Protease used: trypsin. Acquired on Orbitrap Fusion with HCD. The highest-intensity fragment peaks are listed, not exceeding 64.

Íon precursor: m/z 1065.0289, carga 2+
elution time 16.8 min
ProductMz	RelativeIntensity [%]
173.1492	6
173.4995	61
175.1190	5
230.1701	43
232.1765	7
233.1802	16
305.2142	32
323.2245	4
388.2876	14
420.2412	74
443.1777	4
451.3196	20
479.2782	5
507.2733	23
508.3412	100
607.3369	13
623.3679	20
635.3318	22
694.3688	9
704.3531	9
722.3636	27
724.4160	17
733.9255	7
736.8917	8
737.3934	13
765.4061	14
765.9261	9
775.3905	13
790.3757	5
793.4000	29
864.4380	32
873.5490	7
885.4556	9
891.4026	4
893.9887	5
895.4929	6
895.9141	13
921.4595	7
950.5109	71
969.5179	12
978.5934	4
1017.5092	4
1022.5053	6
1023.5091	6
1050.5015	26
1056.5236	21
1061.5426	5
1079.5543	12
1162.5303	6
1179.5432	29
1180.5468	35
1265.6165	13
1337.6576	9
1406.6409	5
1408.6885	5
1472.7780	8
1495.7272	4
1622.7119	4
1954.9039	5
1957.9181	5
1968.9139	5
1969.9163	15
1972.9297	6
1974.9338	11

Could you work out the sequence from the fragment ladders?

Precursor record: m/z 1065.0289 | charge 2+ | neutral mass 2128.043 Da.

y ladder from the C-terminus, baseline water + proton = 19.018:
y1 451.3196: +432.3018 = K(+304.21)
y2 508.3412: +57.0216 = G
y3 623.3679: +115.0267 = D
y4 724.4160: +101.0481 = T
y6 950.5109: +226.0949 = a gap that may be E + P (this step gives no order)
y7 1079.5543: +129.0434 = E
y? 1265.6165: +186.0622 = a gap that may be W, or A + D, or E + G (this step gives no order)
Taking the last y ion from MH+ leaves 863.43 = an unread stretch

Beginning at a proton (1.007), read the b ions from the N-terminus:
b1 420.2412: +419.2339 = D with the terminal +304.21
b2 507.2733: +87.0321 = S
b3 635.3318: +128.0585 = Q
b4 722.3636: +87.0318 = S
b5 793.4000: +71.0364 = A
b6 864.4380: +71.0380 = A
b7 921.4595: +57.0215 = G
b8 1050.5015: +129.0420 = E
b9 1179.5432: +129.0417 = E

The steps fix [TMTpro]-DSQSAAGEE<gap 226.0949>TDGK[TMTpro], where a mass stands for residues that they leave open.

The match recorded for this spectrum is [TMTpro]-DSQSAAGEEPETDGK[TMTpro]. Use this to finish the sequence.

PE weighs 226.095, for the gap of 226.0949.
Peptide mass: 2128.042 Da (calculated).

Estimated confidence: firm
Ions assigned: 508.3412: y_2, 420.2412: b_1, 950.5109: y_6, 1180.5468: b_9 iso1, 864.4380: b_6, 305.2142: tag ion, 793.4000: b_5, 1179.5432: b_9, 722.3636: b_4, 1050.5015: b_8, 507.2733: b_2, 635.3318: b_3, 1056.5236: prec-NH3 2+, 623.3679: y_3, 451.3196: y_1, 724.4160: y_4, 765.4061: a_5, 1265.6165: y_9, 775.3905: b_5-H2O, 607.3369: a_3, 1079.5543: y_7, 694.3688: a_4, 704.3531: y_11 2+, 921.4595: b_7, 1023.5091: a_8 iso1, 1022.5053: a_8, 479.2782: a_2, 1061.5426: y_7-H2O, 443.1777: internal PETD